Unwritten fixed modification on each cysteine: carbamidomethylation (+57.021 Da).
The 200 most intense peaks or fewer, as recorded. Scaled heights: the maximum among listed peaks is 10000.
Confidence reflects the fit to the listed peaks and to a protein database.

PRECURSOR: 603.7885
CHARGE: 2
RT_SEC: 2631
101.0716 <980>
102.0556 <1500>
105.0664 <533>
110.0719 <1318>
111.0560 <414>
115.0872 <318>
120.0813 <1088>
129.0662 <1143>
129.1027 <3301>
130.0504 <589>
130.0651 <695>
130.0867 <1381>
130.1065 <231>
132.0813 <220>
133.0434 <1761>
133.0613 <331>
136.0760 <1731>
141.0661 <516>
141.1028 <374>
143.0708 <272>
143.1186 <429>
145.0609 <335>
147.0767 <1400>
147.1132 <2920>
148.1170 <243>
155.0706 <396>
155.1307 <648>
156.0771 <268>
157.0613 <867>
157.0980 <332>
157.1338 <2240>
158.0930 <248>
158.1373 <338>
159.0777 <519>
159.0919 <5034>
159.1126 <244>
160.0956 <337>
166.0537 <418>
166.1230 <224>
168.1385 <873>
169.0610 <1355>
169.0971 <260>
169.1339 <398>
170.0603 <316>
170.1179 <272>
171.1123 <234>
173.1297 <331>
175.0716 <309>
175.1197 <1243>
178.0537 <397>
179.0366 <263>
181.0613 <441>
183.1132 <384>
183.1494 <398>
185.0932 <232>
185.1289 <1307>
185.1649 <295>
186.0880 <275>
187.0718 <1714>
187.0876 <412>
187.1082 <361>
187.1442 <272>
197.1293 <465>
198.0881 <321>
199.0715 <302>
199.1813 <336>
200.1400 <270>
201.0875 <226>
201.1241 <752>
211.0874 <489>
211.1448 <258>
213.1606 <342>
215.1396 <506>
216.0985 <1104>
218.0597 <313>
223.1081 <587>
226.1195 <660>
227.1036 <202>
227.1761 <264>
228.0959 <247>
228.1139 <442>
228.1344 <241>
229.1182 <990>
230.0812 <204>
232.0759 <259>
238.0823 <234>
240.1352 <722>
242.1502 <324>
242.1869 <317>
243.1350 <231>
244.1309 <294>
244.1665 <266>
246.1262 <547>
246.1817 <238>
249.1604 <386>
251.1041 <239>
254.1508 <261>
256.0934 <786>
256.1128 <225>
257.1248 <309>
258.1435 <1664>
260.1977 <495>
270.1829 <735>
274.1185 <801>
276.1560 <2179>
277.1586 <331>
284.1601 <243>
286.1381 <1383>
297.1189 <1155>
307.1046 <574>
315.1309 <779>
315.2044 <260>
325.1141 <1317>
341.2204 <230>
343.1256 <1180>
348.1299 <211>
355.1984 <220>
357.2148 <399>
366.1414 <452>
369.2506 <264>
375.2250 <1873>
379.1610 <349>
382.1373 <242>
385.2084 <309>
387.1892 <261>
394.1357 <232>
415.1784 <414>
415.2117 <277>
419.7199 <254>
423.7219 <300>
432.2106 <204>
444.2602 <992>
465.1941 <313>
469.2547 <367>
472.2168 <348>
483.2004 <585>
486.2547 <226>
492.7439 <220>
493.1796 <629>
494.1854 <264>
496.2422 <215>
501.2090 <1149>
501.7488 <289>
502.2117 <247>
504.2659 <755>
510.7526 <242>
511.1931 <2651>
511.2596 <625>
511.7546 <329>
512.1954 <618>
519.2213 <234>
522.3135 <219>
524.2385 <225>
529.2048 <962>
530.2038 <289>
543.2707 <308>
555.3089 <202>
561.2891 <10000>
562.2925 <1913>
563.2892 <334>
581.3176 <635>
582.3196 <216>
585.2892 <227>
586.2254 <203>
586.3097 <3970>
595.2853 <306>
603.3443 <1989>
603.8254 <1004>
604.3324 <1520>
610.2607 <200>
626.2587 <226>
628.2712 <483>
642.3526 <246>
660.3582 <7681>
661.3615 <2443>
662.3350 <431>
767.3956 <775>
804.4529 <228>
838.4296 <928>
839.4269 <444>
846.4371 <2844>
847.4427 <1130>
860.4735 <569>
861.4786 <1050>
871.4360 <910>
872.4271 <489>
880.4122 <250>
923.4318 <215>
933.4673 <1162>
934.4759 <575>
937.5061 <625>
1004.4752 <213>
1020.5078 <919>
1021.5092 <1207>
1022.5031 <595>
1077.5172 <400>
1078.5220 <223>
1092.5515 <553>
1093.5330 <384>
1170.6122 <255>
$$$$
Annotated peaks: 147.1132 y1 +K; 276.1560 y2 +E; 375.2250 y3 +V; 504.2659 y4 +E; 561.2891 y5 +G; 660.3582 y6 +V; 846.4371 y7 +W; 423.7219 y7 2+; 933.4673 y8 +S; 1020.5078 y9 +S; 510.7526 y9 2+; 1077.5172 y10 +G; 187.0718 b2 +EG; 129.1027 y1-H2O; 130.0867 y1-NH3; 258.1435 y2-H2O; 357.2148 y3-H2O; 486.2547 y4-H2O; 642.3526 y6-H2O; 415.2117 y7-NH3 2+; 501.7488 y9-H2O 2+; 169.0610 b2-H2O; 256.0934 b3-H2O; 343.1256 b4-H2O; 529.2048 b5-H2O; 628.2712 b6-H2O; 102.0556 a1; 159.0777 a2; 145.0609 int. GS; 147.0767 int. SS-CO; 157.0613 int. SS-H2O; 157.0980 int. VG; 175.0716 int. SS; 201.1241 int. EV-CO; 229.1182 int. EV; 246.1262 int. SW-CO; 274.1185 int. SW; 286.1381 int. VGE; 385.2084 int. VGEV; 472.2168 int. WVGE; 159.0919 imm W; 148.1170 y1 13C; 160.0956 imm W 13C; 277.1586 y2 13C; 530.2038 b5-H2O 13C; 562.2925 y5 13C; 661.3615 y6 13C; 847.4427 y7 13C; 934.4759 y8 13C; 1078.5220 y10 13C
Peptide matches:
* EGSSWVGEVEK (0.99)
Chemical formula: C52H79N13O20
Matched intensity: 46%
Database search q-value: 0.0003
Neutral mass: 1205.562 Da

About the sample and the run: The protease here was trypsin. These are HCD spectra acquired on Q Exactive.